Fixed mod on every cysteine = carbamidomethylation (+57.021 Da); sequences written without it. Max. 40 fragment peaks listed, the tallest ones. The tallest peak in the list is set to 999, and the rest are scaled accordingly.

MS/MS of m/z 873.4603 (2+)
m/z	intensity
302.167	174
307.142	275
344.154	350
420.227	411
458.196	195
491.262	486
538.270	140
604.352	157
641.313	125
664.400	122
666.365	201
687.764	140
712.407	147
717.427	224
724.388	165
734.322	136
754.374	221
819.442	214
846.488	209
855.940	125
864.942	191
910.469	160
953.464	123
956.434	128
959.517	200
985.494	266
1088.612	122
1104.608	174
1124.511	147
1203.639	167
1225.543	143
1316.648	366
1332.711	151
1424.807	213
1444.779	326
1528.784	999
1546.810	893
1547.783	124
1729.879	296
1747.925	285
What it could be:
1) SITNQNIEELIALCK	99%
PTMs: only the fixed ones; Molecular formula: C74H128N20O26S; Calculated monoisotopic mass: 1744.9029 Da; Error: +1.8 ppm; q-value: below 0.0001; Protein match: RNA polymerase subunit sigma (BKM63_18690, A0A1J7BQA7); Measured neutral mass: 1744.906 Da; Residues the ladder does not order: S1-T3, N4-N6, I7-E8, C14-K15
Assigned peaks: y13-NH3 = 1528.78, y4 = 491.26, y3 = 420.23, internal TNQ = 344.15, y2 = 307.14, y6 = 717.43, b7-NH3 = 754.37, y7 = 846.49, internal TNQN = 458.20, precursor-NH3^2 = 864.94, b3 = 302.17, y5 = 604.35, y9 = 1088.61

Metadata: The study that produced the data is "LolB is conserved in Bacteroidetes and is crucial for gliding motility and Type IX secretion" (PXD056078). The sample originates from Flavobacterium johnsoniae. Enzyme used for proteolysis: trypsin. Data acquired on timsTOF Pro.